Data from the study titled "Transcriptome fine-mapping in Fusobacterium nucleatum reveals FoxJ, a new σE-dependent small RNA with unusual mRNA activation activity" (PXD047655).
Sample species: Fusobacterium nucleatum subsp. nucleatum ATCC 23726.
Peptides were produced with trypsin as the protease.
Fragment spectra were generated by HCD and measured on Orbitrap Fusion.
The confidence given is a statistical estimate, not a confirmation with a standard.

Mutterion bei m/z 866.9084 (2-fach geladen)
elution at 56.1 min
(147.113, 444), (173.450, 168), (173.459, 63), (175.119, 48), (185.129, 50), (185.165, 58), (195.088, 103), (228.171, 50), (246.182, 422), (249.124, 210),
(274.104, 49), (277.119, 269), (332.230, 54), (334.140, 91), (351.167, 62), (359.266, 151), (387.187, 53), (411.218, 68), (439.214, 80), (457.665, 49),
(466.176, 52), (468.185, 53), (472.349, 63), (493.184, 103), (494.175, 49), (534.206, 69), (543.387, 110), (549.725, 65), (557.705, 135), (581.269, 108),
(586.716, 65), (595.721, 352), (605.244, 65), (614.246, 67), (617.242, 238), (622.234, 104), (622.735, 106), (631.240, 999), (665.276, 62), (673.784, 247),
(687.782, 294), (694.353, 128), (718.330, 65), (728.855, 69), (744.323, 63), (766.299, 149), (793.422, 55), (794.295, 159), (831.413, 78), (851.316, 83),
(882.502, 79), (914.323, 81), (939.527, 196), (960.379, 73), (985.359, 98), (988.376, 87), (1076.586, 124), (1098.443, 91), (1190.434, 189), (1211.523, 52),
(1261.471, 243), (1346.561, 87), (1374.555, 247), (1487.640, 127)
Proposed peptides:
- FEGC[Carbamidomethyl]YHGHSDALLVK, probability 99%
PTMs: carbamidomethylation on C4; Elemental formula: C77H113N21O23S; Precursor error: -0.9 ppm; From protein: Glutamate-1-semialdehyde 2,1-aminomutase (hemL, Q8RFY7); Position in protein: 141-155; Organism: Fusobacterium nucleatum; Precursor neutral mass: 1731.802 Da; Residues whose order the peaks leave open: F1-E2, S9-D10
Ions assigned: 147.11 y1 | 185.13 int AL | 195.09 int HG | 228.17 y2-H2O | 246.18 y2 | 249.12 a2 | 274.10 int SDA | 277.12 b2 | 334.14 b3 | 359.27 y3 | 387.19 int SDAL | 466.18 a4 | 472.35 y4 | 494.18 b4 | 543.39 y5 | 586.72 b10-H2O 2+ | 595.72 b10 2+ | 622.23 b11-H2O 2+ | 622.74 b11-H2O 2+ M+1 | 631.24 b11 2+ | 687.78 b12 2+ | 728.86 y13 2+ | 744.32 b13 2+ | 766.30 a6 | 794.30 b6 | 851.32 b7 | 882.50 y8 | 939.53 y9 | 960.38 a8 | 988.38 b8 | 1076.59 y10 | 1190.43 b10 | 1261.47 b11 | 1346.56 a12 | 1374.56 b12 | 1487.64 b13